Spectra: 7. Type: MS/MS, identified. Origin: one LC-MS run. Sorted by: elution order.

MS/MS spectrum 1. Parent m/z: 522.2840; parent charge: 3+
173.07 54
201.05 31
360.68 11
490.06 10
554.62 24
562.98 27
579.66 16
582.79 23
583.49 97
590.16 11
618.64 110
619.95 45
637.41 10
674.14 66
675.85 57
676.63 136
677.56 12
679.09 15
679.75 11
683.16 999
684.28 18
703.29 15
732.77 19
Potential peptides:
1. TVEGAGSIAAATGFGKK, probability 90%
Species: Bos taurus
Marked peaks: a2 173.07; b2 201.05; y12++ 554.62; y14++ 618.64; y15++ 683.16

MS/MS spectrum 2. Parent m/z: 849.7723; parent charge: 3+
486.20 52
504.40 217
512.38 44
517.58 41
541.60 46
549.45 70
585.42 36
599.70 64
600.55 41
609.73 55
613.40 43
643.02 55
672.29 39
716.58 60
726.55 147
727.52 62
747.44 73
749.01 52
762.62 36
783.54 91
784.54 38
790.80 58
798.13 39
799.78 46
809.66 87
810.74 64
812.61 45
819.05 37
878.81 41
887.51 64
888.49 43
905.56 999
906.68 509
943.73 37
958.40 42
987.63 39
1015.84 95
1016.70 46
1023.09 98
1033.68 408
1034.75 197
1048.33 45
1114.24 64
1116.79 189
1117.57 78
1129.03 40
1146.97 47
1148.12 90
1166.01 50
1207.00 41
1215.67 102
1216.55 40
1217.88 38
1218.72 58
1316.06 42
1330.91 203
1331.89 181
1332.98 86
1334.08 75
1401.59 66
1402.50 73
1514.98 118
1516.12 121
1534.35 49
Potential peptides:
1. RQVQTLTC(+57.02)EVDALKGTNESLER, probability 99%
Species: Bos taurus
Marked peaks: y4 504.40; b4 512.38; y11++ 609.73; b5 613.40; b6 726.55; b6 isotope 727.52; y6 747.44; b7-H2O 809.66; y8-H2O 887.51; y8 905.56; y8 isotope 906.68; b8 987.63; y9 1033.68; y9 isotope 1034.75; b9 1116.79; b10 1215.67; b10 isotope 1216.55; y11 1217.88; b11 1330.91; b11 isotope 1331.89; b13 1514.98; b13 isotope 1516.12

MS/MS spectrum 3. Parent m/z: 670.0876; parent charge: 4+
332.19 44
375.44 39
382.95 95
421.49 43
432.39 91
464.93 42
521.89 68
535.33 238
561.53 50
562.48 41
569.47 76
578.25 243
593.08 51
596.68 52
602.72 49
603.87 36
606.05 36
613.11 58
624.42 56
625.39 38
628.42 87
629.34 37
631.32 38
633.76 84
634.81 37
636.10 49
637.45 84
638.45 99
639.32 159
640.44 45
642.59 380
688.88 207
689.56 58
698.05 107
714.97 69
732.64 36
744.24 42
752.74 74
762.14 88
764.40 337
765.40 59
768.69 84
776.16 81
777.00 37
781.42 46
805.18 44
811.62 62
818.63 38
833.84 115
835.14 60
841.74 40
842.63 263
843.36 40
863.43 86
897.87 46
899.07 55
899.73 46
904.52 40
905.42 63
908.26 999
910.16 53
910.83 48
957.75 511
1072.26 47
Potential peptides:
1. IHHGALVLSNLQPSDTMVTQC(+57.02)EAR, probability 99%
Species: Bos taurus
Marked peaks: y6++ 382.95; y7++ 432.39; y4 535.33; b11++ 578.25; b12++ 642.59; y12-H2O++ 688.88; y12++ 698.05; y13++ 762.14; y6 764.40; y6 isotope 765.40; b21+++ 768.69; y14++ 818.63; b16-H2O++ or b16-NH3++ 833.84; b16++ 842.63; y7 863.43; b17++ 908.26; b18++ 957.75; b20++ 1072.26

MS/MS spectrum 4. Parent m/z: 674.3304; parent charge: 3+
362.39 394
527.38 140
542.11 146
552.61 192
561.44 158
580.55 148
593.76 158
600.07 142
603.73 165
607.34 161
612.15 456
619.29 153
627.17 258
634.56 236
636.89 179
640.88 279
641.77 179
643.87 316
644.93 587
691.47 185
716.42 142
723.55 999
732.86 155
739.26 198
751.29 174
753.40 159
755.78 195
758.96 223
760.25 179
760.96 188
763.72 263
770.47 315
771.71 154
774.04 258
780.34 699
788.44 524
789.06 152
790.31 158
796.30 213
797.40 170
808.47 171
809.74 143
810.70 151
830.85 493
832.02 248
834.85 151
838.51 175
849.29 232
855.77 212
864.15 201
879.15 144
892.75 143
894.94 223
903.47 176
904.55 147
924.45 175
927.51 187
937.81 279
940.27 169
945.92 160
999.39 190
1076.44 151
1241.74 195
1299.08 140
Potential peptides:
1. DMLC(+57.02)SQEETFGPVAPVIK, probability 90%
Species: Bos taurus
Marked peaks: y7++ 362.39; y5 527.38; b5 607.34; b10-H2O++ 612.15; b11-H2O++ 640.88; y12++ 643.87; y7 723.55; y14++ 751.29; y8 780.34; b7 864.15; y9 927.51; b17++ 937.81

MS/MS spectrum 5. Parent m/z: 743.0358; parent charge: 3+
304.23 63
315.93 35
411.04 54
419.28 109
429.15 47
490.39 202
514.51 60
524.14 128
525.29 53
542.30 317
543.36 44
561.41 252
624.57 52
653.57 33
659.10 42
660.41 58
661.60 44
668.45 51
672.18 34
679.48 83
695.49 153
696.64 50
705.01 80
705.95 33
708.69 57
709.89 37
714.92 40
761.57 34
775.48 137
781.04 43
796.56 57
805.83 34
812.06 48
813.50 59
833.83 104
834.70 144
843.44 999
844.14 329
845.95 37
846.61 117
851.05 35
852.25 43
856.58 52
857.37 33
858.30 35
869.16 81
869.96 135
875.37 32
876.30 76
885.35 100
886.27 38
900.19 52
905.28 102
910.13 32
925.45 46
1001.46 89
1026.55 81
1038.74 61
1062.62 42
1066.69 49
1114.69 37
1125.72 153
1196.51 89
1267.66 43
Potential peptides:
1. LSVEIPC(+57.02)APVVSEADVAADER, probability 99%
Species: Bos taurus
Marked peaks: y2 304.23; y3 419.28; y4 490.39; b5 542.30; y5 561.41; y6 660.41; y13++ 679.48; y14++ 714.92; y7 775.48; b16++ 833.83; y16++ 843.44; y8 846.61; y17++ 900.19; b18++ 905.28; y10 1062.62; b10 1066.69

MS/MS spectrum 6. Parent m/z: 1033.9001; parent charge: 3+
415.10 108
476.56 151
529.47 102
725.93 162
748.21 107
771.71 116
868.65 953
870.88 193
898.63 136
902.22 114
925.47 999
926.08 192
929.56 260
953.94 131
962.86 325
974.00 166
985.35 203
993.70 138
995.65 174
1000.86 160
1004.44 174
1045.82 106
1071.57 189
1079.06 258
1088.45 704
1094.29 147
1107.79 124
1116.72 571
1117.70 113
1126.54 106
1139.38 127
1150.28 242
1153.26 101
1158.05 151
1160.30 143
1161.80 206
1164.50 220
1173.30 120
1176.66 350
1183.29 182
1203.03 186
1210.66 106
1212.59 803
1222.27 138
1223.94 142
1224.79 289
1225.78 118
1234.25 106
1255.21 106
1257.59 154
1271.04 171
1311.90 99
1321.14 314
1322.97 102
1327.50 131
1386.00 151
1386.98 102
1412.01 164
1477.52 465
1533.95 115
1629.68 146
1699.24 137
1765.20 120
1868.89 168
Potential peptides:
1. SYLLSLPMGDVPIDGMSVADLGPVVLSLLK, probability 90%
Species: Bos taurus
Marked peaks: y7 or y15++ 771.71; y8 868.65; y9 925.47; b18-H2O++ 929.56; y19++ 962.86; b19++ 974.00; b21-H2O++ 1079.06; b21++ 1088.45; b22-H2O++ 1107.79; b22++ 1116.72; b11 1176.66; y24++ 1212.59; y12 1224.79; y12 isotope 1225.78; b25-H2O++ 1255.21; b26-H2O++ 1311.90; b26++ 1321.14; b28-H2O++ 1412.01; b29++ 1477.52

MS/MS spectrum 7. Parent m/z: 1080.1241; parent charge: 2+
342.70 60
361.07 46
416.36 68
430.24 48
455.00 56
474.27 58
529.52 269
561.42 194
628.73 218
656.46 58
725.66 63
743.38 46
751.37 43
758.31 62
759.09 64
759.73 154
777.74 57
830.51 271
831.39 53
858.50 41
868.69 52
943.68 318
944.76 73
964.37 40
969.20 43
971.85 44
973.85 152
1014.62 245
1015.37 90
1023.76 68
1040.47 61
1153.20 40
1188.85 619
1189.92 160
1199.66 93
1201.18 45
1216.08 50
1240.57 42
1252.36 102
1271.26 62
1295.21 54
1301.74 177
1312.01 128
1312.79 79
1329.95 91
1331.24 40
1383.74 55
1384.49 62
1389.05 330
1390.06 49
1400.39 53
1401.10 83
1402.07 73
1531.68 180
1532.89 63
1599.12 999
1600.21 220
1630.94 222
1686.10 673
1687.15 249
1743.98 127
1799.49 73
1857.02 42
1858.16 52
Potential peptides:
1. NVFISPLSISSALAMVLLGAR, probability 99%
Species: Bos taurus
Marked peaks: y4 416.36; b4 474.27; y5 529.52; b5 561.42; y6 628.73; y7 759.73; y8 or a8 830.51; b8 858.50; y9 943.68; y9 isotope 944.76; b9 971.85; y19++ 973.85; y10 1014.62; y12 1188.85; y12 isotope 1189.92; b12-NH3 1199.66; y13 1301.74; b13-H2O 1312.01; b13 1329.95; b14-NH3 1383.74; y14 1389.05; y14 isotope 1390.06; b14 1401.10; b14 isotope 1402.07; b15 1531.68; y16 1599.12; y16 isotope 1600.21; b16 1630.94; y17 1686.10; y17 isotope 1687.15; b17 1743.98; b18 1857.02; b18 isotope 1858.16

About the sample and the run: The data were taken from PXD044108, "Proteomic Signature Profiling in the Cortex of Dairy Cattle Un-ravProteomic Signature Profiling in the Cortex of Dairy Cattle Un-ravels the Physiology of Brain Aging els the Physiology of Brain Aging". The sample was obtained from Bos taurus. Protease used: trypsin. Acquisition: CID on LTQ Orbitrap. Expect fragment mass errors of up to 0.5 m/z.